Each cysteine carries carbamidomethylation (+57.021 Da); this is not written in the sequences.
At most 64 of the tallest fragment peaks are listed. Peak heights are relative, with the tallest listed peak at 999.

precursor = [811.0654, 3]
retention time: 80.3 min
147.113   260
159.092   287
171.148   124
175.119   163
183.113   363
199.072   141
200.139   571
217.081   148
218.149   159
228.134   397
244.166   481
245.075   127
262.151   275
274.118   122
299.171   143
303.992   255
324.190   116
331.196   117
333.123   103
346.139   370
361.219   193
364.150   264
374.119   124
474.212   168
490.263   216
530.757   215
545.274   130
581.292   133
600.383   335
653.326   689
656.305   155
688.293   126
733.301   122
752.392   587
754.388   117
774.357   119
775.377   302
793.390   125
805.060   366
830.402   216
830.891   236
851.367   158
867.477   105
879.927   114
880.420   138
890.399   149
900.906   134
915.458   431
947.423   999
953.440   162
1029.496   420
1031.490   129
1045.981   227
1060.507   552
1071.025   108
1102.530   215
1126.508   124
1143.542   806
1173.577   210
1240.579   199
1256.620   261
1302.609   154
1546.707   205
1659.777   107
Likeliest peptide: QVLGQM[Oxidation]VIDEELLGDGHSYSPK (prob. 99%)
Chemical formula: C105H167N27O37S | Theoretical neutral mass: 2430.1737 Da | Cleavages seen: 16 of 21 | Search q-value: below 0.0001 | Source protein: Proteasome subunit beta type-4 (PSMB4, Q3T108) | Stretches of unproven order: Q1-V2, G4-Q5, D9-E10, G16-H17, S18-Y19
Interpreted peaks:
147.11: y1
244.17: y2
331.20: y3
581.29: y5
775.38: y7
890.40: y8
947.42: y9
474.21: y9++
1060.51: y10
530.76: y10++
1173.58: y11
1302.61: y12
1546.71: y14
1659.78: y15
830.40: y15++
879.93: y16++
953.44: y17++
1045.98: y19++
1102.53: y20++
228.13: b2
1143.54: y21-NH3++
324.19: b3-NH3
656.31: b6-NH3
754.39: b7-H2O
867.48: b8-H2O
1240.58: b11-H2O
200.14: a2
805.06: precursor-H2O+++
217.08: int DE-CO
245.08: int DE
299.17: int LGQ
333.12: int GQM[Oxidation]
374.12: int DEE

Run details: The analysed material came from Bos taurus. Sample details: material: testes parenchyma. Peptides were produced with trypsin as the protease. The peptide ions were fragmented by HCD; the mass spectrometer was Q Exactive.